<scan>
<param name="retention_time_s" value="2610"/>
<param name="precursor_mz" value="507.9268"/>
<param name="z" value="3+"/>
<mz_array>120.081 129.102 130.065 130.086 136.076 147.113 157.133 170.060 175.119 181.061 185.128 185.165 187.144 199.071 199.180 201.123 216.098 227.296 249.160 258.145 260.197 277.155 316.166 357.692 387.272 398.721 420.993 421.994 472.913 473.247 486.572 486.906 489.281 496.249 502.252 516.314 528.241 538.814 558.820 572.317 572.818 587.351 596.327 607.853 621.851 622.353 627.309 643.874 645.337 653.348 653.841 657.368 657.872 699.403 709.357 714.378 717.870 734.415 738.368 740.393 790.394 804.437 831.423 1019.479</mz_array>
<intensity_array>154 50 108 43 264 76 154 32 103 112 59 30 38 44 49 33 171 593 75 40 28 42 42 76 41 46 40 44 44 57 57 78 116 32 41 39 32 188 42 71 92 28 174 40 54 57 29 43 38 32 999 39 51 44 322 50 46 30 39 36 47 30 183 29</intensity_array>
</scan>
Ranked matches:
#1 SQDDVSRFAQ(+0.98)VIR - 0.99
Mods: deamidation on Q10
Elemental formula: C64H104N20O23
Mass error: +0.2 ppm
Matched intensity: 42%
Bonds covered: 10 of 12
From protein: Collagen alpha-3(VI) chain (COL6A3, P12111)
Taxon: Homo sapiens
Neutral mass: 1520.759 Da
Stretches of unproven order: S6-R7, V11-I12
Annotated peaks:
| m/z | ion |
|---|---|
| 120.081 | imm(F) |
| 175.119 | y(1)+ |
| 199.071 | b(2)-NH3+ |
| 216.098 | b(2)+ |
| 387.272 | y(3)+ |
| 489.281 | y(8)++ |
| 502.252 | precursor-NH3+++ |
| 516.314 | y(4)+ |
| 538.814 | y(9)++ |
| 587.351 | y(5)+ |
| 596.327 | y(10)++ |
| 653.841 | y(11)++ |
| 709.357 | y(12)-NH3++ |
| 717.870 | y(12)++ |
| 734.415 | y(6)+ |

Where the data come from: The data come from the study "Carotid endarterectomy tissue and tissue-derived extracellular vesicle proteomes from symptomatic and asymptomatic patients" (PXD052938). Source species: Homo sapiens. Proteins were proteolysed with trypsin. Precursors were fragmented using HCD; instrument: Orbitrap Exploris 480.